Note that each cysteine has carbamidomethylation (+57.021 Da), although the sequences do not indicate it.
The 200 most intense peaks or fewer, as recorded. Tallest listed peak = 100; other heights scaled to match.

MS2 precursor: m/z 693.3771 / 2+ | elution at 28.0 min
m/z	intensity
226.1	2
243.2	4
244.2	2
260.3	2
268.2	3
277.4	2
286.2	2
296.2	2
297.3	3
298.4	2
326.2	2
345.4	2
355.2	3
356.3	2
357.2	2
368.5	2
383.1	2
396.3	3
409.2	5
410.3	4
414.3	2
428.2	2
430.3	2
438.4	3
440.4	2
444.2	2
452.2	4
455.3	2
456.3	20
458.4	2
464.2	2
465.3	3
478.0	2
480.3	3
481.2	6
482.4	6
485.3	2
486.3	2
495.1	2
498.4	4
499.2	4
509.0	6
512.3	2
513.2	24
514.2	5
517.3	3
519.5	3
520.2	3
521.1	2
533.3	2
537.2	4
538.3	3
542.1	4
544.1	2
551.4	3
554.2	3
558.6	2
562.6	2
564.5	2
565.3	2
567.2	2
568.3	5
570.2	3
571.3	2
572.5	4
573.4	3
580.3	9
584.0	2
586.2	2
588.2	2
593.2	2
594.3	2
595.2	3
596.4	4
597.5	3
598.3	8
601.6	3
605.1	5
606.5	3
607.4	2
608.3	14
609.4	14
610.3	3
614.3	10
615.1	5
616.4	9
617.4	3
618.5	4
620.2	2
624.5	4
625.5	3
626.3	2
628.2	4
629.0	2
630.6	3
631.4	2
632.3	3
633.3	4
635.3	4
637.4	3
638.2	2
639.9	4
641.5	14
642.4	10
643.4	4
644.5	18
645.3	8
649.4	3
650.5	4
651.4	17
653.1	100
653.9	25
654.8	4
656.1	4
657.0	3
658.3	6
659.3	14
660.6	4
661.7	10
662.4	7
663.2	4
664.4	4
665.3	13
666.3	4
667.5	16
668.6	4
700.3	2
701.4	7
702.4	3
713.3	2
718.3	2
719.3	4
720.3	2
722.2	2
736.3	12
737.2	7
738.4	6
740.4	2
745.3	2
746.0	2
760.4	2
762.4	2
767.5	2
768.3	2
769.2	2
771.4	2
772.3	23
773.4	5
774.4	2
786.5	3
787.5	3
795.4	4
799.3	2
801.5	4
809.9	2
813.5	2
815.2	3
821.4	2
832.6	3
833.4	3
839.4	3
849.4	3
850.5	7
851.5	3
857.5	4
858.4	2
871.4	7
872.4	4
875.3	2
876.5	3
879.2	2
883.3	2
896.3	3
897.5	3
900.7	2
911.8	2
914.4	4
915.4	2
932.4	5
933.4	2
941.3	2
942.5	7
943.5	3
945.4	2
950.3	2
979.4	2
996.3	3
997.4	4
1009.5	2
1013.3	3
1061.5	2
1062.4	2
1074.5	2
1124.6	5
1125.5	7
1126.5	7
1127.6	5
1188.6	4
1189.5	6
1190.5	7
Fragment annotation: 409.2 (y3) | 608.3 (y5) | 736.3 (y6) | 243.2 (b2-H2O) | 737.2 (y6 isotope)
Top candidate: QK(+4)EM(ox)LQAQLDR(+6), probability 80%

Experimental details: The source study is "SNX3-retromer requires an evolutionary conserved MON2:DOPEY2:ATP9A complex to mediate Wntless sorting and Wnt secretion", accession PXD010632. The sample under study is from Homo sapiens. Sample conditions: strain: RPE-1; material: cell lysate; extract: GFP nanotrap immunoprecipitation; silac channels: GFP (light), GFP-SNX3 (medium), GFP-SNX12 (heavy). Cleavage enzyme: trypsin. Peptides were fragmented with CID and the spectra were recorded on LTQ Orbitrap Velos. Low-resolution MS/MS; allow 0.5 m/z on fragment masses.